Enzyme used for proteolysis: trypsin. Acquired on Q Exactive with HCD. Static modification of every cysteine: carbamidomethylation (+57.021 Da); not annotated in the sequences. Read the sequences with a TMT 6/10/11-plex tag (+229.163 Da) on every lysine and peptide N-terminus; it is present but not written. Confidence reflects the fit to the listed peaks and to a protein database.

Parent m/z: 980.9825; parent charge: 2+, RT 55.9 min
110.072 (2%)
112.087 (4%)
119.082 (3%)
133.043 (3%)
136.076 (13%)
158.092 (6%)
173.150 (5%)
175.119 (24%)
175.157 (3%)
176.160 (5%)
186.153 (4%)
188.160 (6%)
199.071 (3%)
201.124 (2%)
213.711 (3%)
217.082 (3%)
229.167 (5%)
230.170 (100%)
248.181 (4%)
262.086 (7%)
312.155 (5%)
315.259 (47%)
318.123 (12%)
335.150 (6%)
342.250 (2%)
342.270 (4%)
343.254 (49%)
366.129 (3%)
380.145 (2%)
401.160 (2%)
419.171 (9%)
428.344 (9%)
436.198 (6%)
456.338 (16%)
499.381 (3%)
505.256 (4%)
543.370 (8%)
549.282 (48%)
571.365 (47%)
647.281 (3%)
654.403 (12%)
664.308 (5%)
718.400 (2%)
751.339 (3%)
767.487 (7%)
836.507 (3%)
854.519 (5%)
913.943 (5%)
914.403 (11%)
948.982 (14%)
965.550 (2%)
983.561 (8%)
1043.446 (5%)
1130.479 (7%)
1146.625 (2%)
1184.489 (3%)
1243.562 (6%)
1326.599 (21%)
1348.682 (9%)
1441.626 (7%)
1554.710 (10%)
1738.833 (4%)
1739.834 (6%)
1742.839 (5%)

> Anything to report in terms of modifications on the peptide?
Yes, record oxidation on M4.

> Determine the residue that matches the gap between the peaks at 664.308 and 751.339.
The residue matching the gap of 87.031 is serine (S), residue mass 87.032.

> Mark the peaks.
230.170	cleaved tag
343.254	b1
549.282	y4
571.365	b3
315.259	a1
175.119	y1
1326.599	y11-CH4SO
456.338	b2
948.982	precursor-CH4SO²⁺
136.076	imm(Y)
654.403	b4-CH4SO
318.123	y2-NH3
914.403	y7
1554.710	y13-CH4SO
428.344	a2
419.171	y3-NH3
1348.682	b10-CH4SO
543.370	a3
983.561	b7-CH4SO
1441.626	y12-CH4SO
1130.479	y9
767.487	b5-CH4SO
262.086	TC internal
1243.562	y10
436.198	y3
335.150	y2
158.092	y1-NH3
854.519	b6-CH4SO
664.308	y5
1043.446	y8
112.087	imm(R-NH3)
751.339	y6
647.281	y5-NH3
199.071	SE-H2O internal
217.082	SE internal
133.043	imm(C(cam))
366.129	YSD internal
1146.625	b8-CH4SO
201.124	LS internal
718.400	b4
380.145	SEY internal

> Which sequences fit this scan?
IIDM(+15.99)LSEYSDITCR 0.99

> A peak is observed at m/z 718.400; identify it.
m/z 718.400, ion b4, the first 4 residues (IIDM), charge 1+.